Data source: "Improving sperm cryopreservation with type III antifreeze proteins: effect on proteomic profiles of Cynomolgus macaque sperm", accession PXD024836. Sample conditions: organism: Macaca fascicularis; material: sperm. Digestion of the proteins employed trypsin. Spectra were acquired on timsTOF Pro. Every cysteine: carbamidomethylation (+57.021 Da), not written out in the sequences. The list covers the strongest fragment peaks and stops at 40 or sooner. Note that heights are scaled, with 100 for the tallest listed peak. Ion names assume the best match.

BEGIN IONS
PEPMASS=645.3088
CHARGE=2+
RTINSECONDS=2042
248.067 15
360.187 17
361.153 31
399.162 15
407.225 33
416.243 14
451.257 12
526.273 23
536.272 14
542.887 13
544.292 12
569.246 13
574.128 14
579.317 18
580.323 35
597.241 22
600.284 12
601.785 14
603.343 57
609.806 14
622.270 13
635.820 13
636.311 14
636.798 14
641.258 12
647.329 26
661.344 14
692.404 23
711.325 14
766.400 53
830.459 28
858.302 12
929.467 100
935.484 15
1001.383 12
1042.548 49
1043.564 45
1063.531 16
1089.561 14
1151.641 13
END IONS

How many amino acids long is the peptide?
10 residues long.

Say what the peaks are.
248.067 is b2; 360.187 is internal-YPV; 361.153 is b3; 407.225 is y3; 601.785 is y9²⁺; 603.343 is y5; 636.798 is parent-NH3²⁺; 766.400 is y6; 929.467 is y7; 1042.548 is y8

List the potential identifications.
1) SCLYYPVYPK - 99%

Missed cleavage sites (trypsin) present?
None.

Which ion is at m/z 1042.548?
At m/z 1042.548: y8, corresponding to the last 8 residues (LYYPVYPK), charge 1+.

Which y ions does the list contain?
y3, y5, y6, y7, y8 and y9.